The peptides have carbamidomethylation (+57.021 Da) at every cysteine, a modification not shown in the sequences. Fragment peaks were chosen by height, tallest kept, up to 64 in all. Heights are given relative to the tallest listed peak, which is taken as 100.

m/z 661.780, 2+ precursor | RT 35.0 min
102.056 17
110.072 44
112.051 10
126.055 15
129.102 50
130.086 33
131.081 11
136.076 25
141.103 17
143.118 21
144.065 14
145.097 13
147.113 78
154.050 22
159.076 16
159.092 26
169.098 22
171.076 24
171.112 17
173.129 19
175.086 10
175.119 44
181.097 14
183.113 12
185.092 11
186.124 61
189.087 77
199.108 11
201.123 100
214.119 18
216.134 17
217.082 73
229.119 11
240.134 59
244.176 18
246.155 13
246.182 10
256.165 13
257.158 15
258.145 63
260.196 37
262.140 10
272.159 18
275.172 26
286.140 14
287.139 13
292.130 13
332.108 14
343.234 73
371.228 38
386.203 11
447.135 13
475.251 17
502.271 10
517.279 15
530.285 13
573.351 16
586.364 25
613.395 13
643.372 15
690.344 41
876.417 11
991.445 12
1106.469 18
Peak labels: 102.056 immonium E; 129.102 y1-H2O; 130.086 y1-NH3; 147.113 y1; 159.092 immonium W; 189.087 a2; 217.082 b2; 258.145 y2-NH3; 275.172 y2; 332.108 b3; 386.203 y3-H2O; 447.135 b4; 475.251 y4; 690.344 y6; 876.417 y7; 991.445 y8; 1106.469 y9
Leading candidate: SEDDWSQAEQK, probability 99%
Modifications: none
Formula: C54H79N15O24
Bonds covered: 7 of 10
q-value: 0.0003
Source protein: Uncharacterized protein F54F2.9 (F54F2.9, P34454)
Position in protein: 353-363
Protein's organism: Caenorhabditis elegans
Residues whose order the peaks leave open: S1-E2, S6-Q7, A8-E9

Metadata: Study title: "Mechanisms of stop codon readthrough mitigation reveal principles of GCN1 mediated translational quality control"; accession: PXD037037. Species in the dataset: Caenorhabditis elegans and Homo sapiens. Digest: trypsin. Instrument: Q Exactive HF; fragmentation: HCD.